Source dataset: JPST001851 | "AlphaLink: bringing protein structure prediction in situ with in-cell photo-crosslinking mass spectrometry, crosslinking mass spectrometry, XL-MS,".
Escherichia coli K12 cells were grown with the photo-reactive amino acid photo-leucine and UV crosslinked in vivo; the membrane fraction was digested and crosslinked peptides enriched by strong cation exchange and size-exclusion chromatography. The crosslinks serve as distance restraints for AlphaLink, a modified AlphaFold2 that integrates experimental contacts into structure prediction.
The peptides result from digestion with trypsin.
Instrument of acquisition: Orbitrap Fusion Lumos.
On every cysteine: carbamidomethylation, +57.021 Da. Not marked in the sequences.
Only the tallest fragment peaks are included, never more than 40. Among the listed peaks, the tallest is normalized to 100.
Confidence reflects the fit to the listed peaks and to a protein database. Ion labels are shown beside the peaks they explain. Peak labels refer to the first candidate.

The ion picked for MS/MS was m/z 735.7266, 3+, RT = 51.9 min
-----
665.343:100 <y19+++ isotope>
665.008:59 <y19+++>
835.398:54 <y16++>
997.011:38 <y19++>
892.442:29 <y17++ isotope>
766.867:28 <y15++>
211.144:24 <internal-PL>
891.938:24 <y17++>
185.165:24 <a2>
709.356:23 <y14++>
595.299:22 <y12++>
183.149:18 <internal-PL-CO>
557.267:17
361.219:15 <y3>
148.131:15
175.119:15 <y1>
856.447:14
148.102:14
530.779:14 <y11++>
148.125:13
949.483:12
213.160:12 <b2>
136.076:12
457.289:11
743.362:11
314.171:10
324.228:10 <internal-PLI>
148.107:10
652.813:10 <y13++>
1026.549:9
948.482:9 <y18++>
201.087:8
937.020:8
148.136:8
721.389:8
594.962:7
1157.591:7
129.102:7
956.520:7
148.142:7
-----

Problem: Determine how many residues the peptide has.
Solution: Number of residues: 21.

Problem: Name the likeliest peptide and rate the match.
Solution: IVPLIHDIDELRGGGGSDSVR (confident, 99%)